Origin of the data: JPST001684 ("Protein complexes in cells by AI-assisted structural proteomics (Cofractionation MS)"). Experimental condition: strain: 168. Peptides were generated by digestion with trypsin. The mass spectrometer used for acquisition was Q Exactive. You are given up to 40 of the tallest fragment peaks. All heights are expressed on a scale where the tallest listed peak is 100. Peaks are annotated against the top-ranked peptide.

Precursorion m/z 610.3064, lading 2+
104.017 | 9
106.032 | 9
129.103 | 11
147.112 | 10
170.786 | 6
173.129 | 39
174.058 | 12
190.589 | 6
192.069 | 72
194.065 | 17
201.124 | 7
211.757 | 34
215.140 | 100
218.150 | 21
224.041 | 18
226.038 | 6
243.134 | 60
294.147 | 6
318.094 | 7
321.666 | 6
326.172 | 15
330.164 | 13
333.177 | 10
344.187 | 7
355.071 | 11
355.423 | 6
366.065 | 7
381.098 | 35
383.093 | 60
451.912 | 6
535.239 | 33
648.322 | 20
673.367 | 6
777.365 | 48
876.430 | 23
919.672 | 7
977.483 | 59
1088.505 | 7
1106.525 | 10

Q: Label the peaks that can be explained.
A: 147.112 = y1, 218.150 = y2, 333.177 = y3, 535.239 = y5, 648.322 = y6, 777.365 = y7, 876.430 = y8, 977.483 = y9, 1106.525 = y10, 243.134 = b2, 344.187 = b3, 129.103 = y1-H2O, 201.124 = y2-NH3, 1088.505 = y10-H2O, 326.172 = b3-H2O, 215.140 = a2, 318.094 = internal SDD

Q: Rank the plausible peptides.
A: IETVEISDDAK [0.99]

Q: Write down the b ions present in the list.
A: b2 and b3.

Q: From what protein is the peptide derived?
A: DNA-directed RNA polymerase subunit alpha (rpoA, P20429), residues 9 to 19.

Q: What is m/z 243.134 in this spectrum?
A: The peak at m/z 243.134 is b2: the first 2 residues (IE), charge 1+.